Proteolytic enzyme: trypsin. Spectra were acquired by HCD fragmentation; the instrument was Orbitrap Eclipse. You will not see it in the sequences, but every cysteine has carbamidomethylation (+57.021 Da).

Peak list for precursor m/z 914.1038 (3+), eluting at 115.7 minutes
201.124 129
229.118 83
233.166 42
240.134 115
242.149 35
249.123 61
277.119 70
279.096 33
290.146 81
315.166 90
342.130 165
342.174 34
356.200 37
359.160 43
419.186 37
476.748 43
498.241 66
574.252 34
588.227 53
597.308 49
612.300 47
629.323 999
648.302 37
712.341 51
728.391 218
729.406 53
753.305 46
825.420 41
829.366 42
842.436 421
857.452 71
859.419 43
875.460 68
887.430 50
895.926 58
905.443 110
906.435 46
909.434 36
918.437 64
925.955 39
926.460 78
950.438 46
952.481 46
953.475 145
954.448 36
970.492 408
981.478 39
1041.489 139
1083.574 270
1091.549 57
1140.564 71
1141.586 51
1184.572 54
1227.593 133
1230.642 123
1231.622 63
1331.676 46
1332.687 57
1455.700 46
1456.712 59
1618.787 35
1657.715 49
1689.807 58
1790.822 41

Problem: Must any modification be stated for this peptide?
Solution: Nope.

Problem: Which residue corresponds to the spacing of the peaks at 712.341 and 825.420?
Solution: Gap of 113.079 observed, consistent with residue mass 113.084 for leucine or isoleucine (L/I).

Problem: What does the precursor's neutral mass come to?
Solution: The neutral mass is 2739.290 Da, from (m/z − 1.00728) × 3.

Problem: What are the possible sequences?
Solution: EVFESMNLTAYDLSVDTLDVHADR
Match confidence: fairly confident
Also possible: none

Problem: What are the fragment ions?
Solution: a2+ at 201.124 | b2+ at 229.118 | y2+ at 290.146 | y4+ at 498.241 | b5-H2O+ at 574.252 | y5+ at 597.308 | y6+ at 712.341 | y7+ at 825.420 | y16-NH3++ at 887.430 | y16++ at 895.926 | y8-NH3+ at 909.434 | y8+ at 926.460 | b8+ at 950.438 | y17++ at 952.481 | y9+ at 1041.489 | y10+ at 1140.564 | y11+ at 1227.593 | y13+ at 1455.700 | y13+ M+1 at 1456.712 | y14+ at 1618.787 | y15+ at 1689.807 | y16+ at 1790.822